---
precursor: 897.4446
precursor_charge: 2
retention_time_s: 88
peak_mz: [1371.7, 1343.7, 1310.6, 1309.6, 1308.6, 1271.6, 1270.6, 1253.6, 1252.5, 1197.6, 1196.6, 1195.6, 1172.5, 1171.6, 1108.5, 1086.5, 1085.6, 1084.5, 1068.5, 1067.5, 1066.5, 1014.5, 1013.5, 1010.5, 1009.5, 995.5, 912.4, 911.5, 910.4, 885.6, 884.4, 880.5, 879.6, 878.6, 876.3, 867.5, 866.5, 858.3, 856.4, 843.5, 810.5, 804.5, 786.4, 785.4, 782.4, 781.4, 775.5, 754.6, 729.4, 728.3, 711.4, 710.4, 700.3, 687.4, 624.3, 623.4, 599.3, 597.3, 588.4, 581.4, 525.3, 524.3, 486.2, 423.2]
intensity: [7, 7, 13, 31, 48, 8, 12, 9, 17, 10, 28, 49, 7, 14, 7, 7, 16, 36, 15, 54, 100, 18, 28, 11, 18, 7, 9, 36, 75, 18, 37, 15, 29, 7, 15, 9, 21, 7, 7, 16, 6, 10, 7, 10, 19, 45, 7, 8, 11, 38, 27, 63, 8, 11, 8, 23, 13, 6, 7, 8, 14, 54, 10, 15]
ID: GEEGILEGVEASVTTFR, probability 99%
Precursor error: -5.4 ppm | Backbone bonds with an ion: 11 of 16 | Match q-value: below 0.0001 | Residues the ladder does not order: G1-E2, E3-I5, T15-R17
Peak annotations: 423.2 y3, 486.2 b5, 524.3 y4, 525.3 y4 13C, 581.4 b6-H2O, 599.3 b6, 623.4 y5, 624.3 y5 13C, 700.3 a7, 710.4 y6, 711.4 y6 13C, 728.3 b7, 729.4 b7 13C, 781.4 y7, 782.4 y7 13C, 785.4 b8, 804.5 y15²⁺, 856.4 a9, 866.5 b9-H2O, 867.5 b9-H2O 13C, 884.4 b9, 885.6 b9 13C, 910.4 y8, 911.5 y8 13C, 995.5 b10-H2O, 1009.5 y9, 1010.5 y9 13C, 1013.5 b10, 1014.5 b10 13C, 1066.5 y10, 1067.5 y10 13C, 1084.5 b11, 1085.6 b11 13C, 1171.6 b12, 1172.5 b12 13C, 1195.6 y11, 1196.6 y11 13C, 1252.5 b13-H2O, 1253.6 b13-H2O 13C, 1270.6 b13, 1271.6 b13 13C, 1308.6 y12, 1309.6 y12 13C, 1343.7 a14, 1371.7 b14

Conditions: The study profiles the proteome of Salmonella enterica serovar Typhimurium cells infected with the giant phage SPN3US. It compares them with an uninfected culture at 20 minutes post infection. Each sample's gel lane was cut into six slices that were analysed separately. Digestion protease: trypsin. The mass spectrometer used for acquisition was LTQ Orbitrap Velos. Expect fragment mass errors of up to 0.5 m/z.